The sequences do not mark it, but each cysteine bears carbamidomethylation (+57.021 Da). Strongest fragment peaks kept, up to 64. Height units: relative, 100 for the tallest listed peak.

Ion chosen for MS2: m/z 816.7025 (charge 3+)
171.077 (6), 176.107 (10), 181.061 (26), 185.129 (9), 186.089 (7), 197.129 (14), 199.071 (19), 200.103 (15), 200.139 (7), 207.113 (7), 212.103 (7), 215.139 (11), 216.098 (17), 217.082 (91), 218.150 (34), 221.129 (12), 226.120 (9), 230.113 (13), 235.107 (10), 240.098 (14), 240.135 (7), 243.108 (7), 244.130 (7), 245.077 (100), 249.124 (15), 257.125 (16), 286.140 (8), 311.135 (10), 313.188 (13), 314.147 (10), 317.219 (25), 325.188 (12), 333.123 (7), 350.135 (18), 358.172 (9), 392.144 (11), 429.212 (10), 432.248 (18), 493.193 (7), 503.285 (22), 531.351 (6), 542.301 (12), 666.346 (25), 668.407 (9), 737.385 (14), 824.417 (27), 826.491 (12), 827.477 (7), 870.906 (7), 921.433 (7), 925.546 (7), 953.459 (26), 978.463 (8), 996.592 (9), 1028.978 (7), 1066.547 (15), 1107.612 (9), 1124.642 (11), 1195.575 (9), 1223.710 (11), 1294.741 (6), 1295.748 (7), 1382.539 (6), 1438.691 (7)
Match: DEFTNTCAADKEIESAYADVAK
Reliability: confident
Modified residues: only the fixed ones | Calculated mass: 2447.0798 Da | Error: +2.4 ppm | Share of listed intensity explained: 62% | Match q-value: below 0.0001 | Protein: Chloride intracellular channel protein (CLIC5, A0ABI7Z8C3) | Location: 412-433 | Protein's organism: Felis catus | Residues the ladder does not order: D1-E2, C7-A9, D10-K11, A21-K22
Matched peaks:
245.077 → b2
217.082 → a2
218.150 → y2
824.417 → y8
953.459 → y9
317.219 → y3
666.346 → y6
503.285 → y5
350.135 → int. YAD
432.248 → y4
216.098 → int. TN
1066.547 → y10
249.124 → int. FT
737.385 → y7
221.129 → int. FT-CO
392.144 → b3
235.107 → int. AY
1195.575 → y11
286.140 → int. ADV
978.463 → y18^2+
200.139 → y2-H2O
1028.978 → y19^2+
244.130 → int. DK
333.123 → int. TCA
870.906 → y16^2+
921.433 → y17^2+
207.113 → int. AY-CO
493.193 → b4
1438.691 → y13
1382.539 → b12

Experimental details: The biological source of the sample is Felis catus. Conditions of this sample: material: brain tissue; health: healthy. The proteins were cleaved with trypsin. Data were collected with HCD fragmentation on Q Exactive HF.